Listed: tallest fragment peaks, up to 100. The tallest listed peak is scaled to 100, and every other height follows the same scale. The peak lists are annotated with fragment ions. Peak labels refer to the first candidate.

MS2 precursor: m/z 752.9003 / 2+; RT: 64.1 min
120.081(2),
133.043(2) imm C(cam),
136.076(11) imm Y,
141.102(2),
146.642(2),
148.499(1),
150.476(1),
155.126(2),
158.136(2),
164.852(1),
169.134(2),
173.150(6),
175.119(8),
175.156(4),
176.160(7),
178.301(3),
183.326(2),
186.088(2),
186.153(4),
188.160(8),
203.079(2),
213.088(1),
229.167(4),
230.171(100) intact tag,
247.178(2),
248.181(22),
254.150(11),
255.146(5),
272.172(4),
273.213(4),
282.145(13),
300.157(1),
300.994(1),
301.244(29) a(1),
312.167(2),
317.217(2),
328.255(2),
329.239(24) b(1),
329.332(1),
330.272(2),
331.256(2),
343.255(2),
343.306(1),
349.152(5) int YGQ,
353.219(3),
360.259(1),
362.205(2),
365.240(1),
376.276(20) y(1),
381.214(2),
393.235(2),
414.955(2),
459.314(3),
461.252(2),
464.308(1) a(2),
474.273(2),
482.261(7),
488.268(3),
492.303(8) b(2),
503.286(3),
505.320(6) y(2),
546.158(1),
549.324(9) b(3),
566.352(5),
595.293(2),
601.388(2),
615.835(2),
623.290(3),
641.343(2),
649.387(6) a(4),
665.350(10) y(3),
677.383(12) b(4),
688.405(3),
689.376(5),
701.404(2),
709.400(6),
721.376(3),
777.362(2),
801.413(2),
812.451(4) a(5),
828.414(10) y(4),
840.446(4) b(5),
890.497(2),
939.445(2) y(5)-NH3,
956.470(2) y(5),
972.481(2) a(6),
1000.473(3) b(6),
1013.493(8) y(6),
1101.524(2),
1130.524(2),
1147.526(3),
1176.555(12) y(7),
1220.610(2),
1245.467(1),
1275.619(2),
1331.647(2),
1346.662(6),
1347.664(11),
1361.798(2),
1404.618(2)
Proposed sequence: (+229.16)-VYGQYC(+57.02)EK(+229.16), 99%
Molecular formula: C62[13C]8H107N13[15N]2O19S | Monoisotopic mass: 1503.7797 Da | Share of listed intensity explained: 54% | Bond coverage: 7 of 7 | Protein match: Integrin beta-8 (Itgb8, Q0VBD0) | Protein positions: 540-547

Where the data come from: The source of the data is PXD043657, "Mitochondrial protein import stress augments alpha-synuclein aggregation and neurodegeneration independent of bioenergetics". organism=Mus musculus. The sample: material: spinal cord, Triton X-100 insoluble fraction; extract: 0.5% Triton X-100 insoluble fraction. Proteolysis was carried out with trypsin. Measured on Orbitrap Fusion Lumos.